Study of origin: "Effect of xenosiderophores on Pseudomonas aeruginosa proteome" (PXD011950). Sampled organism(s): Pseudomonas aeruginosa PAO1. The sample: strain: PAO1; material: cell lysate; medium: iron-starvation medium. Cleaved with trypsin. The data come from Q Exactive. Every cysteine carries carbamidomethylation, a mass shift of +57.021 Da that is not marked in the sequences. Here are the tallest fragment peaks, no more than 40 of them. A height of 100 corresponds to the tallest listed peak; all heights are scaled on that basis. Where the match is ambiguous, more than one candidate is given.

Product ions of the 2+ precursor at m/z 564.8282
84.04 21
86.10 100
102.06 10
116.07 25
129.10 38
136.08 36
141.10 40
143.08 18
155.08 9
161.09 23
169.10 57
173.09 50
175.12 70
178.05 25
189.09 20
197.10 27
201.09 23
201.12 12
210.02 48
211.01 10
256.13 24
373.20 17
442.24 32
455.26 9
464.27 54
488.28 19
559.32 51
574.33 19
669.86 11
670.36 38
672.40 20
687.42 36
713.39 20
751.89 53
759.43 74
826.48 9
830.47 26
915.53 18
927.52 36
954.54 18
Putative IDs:
- GRLDIASLQR (99%)
Molecular formula: C47H85N17O15; Intensity explained: 30%; Precursor neutral mass: 1127.642 Da; Stretches of unproven order: G1-R2, L3-D4, A6-S7
Explained peaks:
84.04 21 imm. Q-NH3
86.10 100 imm. L/I
102.06 10 ?
116.07 25 ?
129.10 38 ?
136.08 36 ?
141.10 40 ?
143.08 18 ?
155.08 9 ?
161.09 23 ?
169.10 57 ?
173.09 50 ?
175.12 70 y1
178.05 25 ?
189.09 20 ?
197.10 27 b2-NH3
201.09 23 ?
201.12 12 ?
210.02 48 ?
211.01 10 ?
256.13 24 ?
373.20 17 ?
442.24 32 b4
455.26 9 ?
464.27 54 ?
488.28 19 ?
559.32 51 ?
574.33 19 y5
669.86 11 ?
670.36 38 ?
672.40 20 ?
687.42 36 y6
713.39 20 b7
751.89 53 ?
759.43 74 ?
826.48 9 b8
830.47 26 ?
915.53 18 y8
927.52 36 ?
954.54 18 b9